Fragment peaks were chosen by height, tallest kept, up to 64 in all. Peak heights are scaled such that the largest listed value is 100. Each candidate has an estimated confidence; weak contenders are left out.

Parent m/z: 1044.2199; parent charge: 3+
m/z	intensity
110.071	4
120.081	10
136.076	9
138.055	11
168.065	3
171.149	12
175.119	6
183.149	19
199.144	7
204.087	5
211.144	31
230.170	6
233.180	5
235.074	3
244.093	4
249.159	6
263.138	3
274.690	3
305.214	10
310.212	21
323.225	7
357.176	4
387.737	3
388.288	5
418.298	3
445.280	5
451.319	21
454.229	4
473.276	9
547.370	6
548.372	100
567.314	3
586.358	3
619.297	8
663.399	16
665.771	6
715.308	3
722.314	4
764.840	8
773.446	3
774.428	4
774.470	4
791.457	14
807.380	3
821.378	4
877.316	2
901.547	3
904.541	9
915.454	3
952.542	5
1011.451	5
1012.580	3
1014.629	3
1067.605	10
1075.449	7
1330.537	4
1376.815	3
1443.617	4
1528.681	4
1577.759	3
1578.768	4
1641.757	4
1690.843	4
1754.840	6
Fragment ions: {"451.319": "y1+", "548.372": "y2+", "274.690": "y2++", "663.399": "y3+", "791.457": "y4+", "904.541": "y5+", "1067.605": "y6+", "1376.815": "y9+", "199.144": "b2+", "1075.449": "b9+", "1528.681": "b13+", "764.840": "b13++", "1641.757": "b14+", "821.378": "b14++", "1754.840": "b15+", "773.446": "y4-H2O+", "774.428": "y4-NH3+", "1011.451": "b9-CH4SO+", "1577.759": "b14-CH4SO+", "1690.843": "b15-CH4SO+", "171.149": "a2+", "183.149": "int. PL-CO", "211.144": "int. PL", "235.074": "int. SM(ox)", "244.093": "int. EN", "263.138": "int. VY", "310.212": "int. PLV", "357.176": "int. LNE", "454.229": "int. PLNE", "473.276": "int. PLVY", "567.314": "int. PLNEL", "586.358": "int. PLVYI", "110.071": "imm(H)", "120.081": "imm(F)", "136.076": "imm(Y)", "305.214": "cleaved tag", "1578.768": "b14-CH4SO+ 13C"}
Leading candidate: VVSM(ox)DENFHPLNELIPLVYIQDPK(tmtpro) - high
Mods: oxidation on M4 and a TMTpro tag on K24; Monoisotopic mass: 3129.6381 Da; Precursor mass error: -0.1 ppm; Matched intensity: 76%; Cleavages seen: 11 of 23; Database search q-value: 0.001; Measured neutral mass: 3129.638 Da; Order taken from the database: S3-H9, P10-E13, P16-V18

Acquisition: The material is from Homo sapiens. enzyme=trypsin. Fragment spectra were generated by HCD and measured on Orbitrap Exploris 480.